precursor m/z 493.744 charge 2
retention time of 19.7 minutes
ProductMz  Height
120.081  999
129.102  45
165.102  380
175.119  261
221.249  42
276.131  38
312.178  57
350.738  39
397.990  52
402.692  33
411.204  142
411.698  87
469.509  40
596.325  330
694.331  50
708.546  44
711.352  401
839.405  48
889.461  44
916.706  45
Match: FQDGLNHR
Reliability: very high
Mods: none | Theoretical neutral mass: 985.4730 Da | Explained intensity: 76% | From protein: ribose-phosphate diphosphokinase (PF3D7_1325100, Q8IE67) | Location: 295-302 | Organism: Plasmodium falciparum | Neutral mass: 985.473 Da | Order not shown by the fragments: G4-N6
Annotated peaks: immonium F 120.081, y1 175.119, b2 276.131, y2 312.178, y7-H2O^2+ 411.204, y7-NH3^2+ 411.698, y5 596.325, y6-NH3 694.331, y6 711.352, y7 839.405

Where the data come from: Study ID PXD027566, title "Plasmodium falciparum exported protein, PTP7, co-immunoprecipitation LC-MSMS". Source species: Plasmodium falciparum 3D7. The study characterises PTP7 (PF3D7_0301700), an exported Plasmodium falciparum protein at the Maurer's clefts involved in trafficking the virulence protein EMP1 to the red blood cell surface. GFP-tagged PTP7 was immunoprecipitated from infected red blood cell lysates with GFP-Trap and co-purifying proteins were identified by LC-MS/MS. The sample: material: infected red blood cells, mid-trophozoite stage; genotype: PTP7-GFP endogenous tag; treatment: GFP-Trap pull-down of PTP7-GFP; time: mid-trophozoite stage; medium: RPMI 1640 with human serum and AlbuMAX II, human red blood cells; extract: co-immunoprecipitation eluate (GFP-Trap). Protein cleavage by trypsin. Data acquired on Q Exactive HF.